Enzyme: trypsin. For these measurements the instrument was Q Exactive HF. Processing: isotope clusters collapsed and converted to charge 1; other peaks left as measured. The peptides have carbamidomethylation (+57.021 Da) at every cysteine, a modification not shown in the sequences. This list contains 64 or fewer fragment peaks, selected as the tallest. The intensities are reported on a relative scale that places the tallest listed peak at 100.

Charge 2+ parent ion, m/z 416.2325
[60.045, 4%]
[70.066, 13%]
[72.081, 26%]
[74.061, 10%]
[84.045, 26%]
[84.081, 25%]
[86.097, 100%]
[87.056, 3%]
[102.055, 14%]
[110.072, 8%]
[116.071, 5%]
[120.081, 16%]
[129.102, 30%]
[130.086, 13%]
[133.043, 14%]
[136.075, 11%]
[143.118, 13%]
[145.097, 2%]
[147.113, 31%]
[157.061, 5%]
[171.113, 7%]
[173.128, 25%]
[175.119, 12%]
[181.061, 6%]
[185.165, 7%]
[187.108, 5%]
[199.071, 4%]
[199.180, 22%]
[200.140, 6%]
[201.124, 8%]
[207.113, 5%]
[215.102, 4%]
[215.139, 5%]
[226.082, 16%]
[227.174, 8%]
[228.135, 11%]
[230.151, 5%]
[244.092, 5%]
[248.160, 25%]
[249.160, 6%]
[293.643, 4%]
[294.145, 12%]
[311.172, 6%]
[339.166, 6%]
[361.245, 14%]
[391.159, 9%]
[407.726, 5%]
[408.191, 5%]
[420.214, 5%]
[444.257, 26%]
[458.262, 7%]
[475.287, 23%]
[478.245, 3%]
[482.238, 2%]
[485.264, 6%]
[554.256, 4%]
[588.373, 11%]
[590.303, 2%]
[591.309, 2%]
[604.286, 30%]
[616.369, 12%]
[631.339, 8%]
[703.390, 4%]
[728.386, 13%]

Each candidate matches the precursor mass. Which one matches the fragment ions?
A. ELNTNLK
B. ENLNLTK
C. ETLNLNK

Answer B: ENLNLTK. Per candidate, the matched b and y ions number 2 for A, 6 for B and 1 for C.

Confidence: 0.99
Identified fragments:
| m/z | ion |
|---|---|
| 147.113 | y1 |
| 248.160 | y2 |
| 361.245 | y3 |
| 475.287 | y4 |
| 588.373 | y5 |
| 244.092 | b2 |
| 129.102 | y1-H2O |
| 130.086 | y1-NH3 |
| 230.151 | y2-H2O |
| 458.262 | y4-NH3 |
| 226.082 | b2-H2O |
| 339.166 | b3-H2O |
| 102.055 | a1 |
| 74.061 | Imm-T |
| 84.045 | Imm-E-H2O |
| 84.081 | Imm-K-NH3 |
| 86.097 | Imm-L/I |
| 87.056 | Imm-N |